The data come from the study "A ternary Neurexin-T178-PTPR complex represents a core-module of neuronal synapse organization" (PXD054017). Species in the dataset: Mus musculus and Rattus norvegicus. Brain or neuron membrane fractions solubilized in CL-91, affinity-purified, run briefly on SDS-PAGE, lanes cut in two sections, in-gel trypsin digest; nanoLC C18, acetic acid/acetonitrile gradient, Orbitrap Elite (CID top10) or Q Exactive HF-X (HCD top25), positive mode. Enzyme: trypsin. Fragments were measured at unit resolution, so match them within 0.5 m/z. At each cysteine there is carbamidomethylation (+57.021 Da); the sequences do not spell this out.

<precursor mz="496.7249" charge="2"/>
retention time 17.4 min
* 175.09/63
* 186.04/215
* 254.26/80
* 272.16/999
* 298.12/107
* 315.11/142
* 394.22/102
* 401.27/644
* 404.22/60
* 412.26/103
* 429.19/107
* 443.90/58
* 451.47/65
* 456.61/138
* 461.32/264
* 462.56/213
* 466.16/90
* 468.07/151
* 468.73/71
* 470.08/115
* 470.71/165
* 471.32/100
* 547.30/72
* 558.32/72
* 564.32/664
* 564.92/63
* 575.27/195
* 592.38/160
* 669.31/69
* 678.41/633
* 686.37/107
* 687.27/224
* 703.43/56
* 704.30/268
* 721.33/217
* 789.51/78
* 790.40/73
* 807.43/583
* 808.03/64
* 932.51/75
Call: ANENYEPR [0.99]
Elemental formula: C41H61N13O16 | Monoisotopic mass: 991.4359 Da | Precursor mass error: -0.7 ppm | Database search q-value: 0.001
Marked peaks: y1 (175.09); b2 (186.04); y2-H2O (254.26); y2 (272.16); b3-NH3 (298.12); b3 (315.11); y3 (401.27); y6^2 (404.22); b4-NH3 (412.26); b4 (429.19); y7^2 (461.32); y4-NH3 (547.30); y4 (564.32); b5-NH3 (575.27); b5 (592.38); y5 (678.41); b6-H2O (703.43); b6-NH3 (704.30); b6 (721.33); y6-H2O (789.51); y6 (807.43)